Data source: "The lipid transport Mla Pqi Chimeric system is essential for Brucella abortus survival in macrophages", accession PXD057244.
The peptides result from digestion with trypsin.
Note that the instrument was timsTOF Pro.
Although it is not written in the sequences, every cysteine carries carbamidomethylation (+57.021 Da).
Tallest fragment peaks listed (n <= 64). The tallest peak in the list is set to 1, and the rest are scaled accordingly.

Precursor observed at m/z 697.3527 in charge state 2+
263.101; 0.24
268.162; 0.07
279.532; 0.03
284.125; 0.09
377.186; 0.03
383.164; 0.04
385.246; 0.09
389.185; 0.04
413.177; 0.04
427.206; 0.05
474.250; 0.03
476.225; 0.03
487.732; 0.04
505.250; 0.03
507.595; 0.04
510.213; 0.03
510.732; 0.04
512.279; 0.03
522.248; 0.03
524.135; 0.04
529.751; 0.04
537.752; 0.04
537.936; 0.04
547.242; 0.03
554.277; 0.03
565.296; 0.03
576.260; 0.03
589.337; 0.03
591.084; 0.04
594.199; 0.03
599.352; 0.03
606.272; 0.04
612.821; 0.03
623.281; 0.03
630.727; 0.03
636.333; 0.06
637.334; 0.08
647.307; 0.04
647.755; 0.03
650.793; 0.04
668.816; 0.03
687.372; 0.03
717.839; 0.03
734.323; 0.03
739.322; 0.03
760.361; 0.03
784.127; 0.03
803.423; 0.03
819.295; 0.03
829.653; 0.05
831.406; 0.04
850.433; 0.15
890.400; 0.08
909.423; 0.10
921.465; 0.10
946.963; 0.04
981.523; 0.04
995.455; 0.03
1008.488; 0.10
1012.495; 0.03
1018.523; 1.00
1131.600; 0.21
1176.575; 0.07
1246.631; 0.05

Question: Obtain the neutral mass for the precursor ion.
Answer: Take the m/z, subtract 1.00728, multiply what remains by 2, and you get 1392.691 Da.

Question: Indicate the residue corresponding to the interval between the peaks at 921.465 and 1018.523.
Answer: The separation is 97.058, consistent with proline (P) at residue mass 97.053.

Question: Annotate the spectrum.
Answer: [(263.101, "b2"), (284.125, "int PAD"), (565.296, "y5"), (636.333, "y6"), (850.433, "y8"), (921.465, "y9"), (1018.523, "y10"), (1131.600, "y11"), (1246.631, "y12")]

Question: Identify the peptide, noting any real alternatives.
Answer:
* FDLPADVAGDFVK	confident

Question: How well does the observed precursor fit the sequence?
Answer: The theoretical value, m/z 697.3535, yields a relative error of -1.2 ppm.

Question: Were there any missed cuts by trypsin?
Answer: Zero.

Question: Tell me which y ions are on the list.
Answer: y5, y6, y8, y9, y10, y11 and y12.

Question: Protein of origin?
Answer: Aminomethyltransferase, hypothetical (BruAb1_0684, Q57E75), residues 70 to 82.